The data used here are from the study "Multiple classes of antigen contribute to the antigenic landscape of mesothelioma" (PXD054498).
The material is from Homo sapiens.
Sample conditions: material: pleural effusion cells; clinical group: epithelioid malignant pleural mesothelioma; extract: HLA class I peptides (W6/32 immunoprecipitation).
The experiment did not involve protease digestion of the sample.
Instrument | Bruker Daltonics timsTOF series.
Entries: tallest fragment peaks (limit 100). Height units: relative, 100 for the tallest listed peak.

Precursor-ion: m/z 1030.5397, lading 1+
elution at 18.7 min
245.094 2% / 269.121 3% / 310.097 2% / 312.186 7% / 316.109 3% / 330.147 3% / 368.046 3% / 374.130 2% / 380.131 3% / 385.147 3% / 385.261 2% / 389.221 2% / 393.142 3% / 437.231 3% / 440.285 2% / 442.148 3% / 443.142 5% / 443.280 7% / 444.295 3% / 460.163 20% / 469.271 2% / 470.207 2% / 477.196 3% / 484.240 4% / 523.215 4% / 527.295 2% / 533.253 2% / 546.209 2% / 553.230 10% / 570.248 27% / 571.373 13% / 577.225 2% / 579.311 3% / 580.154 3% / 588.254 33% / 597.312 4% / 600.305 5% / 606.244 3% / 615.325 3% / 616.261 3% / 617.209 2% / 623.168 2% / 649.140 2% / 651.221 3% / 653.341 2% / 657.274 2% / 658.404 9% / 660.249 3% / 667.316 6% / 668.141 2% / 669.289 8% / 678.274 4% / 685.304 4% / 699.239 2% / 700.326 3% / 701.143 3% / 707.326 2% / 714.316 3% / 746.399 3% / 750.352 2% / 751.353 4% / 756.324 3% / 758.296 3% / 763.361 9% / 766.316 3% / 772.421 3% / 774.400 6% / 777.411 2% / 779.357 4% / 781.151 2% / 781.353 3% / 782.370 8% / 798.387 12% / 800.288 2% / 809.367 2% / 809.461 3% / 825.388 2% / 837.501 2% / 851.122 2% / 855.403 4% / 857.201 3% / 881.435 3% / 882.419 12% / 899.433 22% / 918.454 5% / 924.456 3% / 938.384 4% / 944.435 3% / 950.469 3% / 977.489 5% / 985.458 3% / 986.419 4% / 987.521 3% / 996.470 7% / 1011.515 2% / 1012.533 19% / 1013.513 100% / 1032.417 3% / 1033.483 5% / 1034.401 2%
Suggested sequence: QEDSKPITL
Certainty: very high
Alternative assignments: none
Formula: C44H75N11O17
Share of listed intensity explained: 28%
Bond coverage: 6 of 8
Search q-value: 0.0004
Species: Homo sapiens
Measured neutral mass: 1029.532 Da
Order not shown by the fragments: Q1-D3
Ions assigned:
ion	m/z
b5	588.25
b5-H2O	570.25
b8	899.43
b4	460.16
y5	571.37
b7	798.39
y6	658.40
internal-PIT	312.19
y4	443.28
b6	685.30
b4-H2O	442.15
internal-KPIT	440.29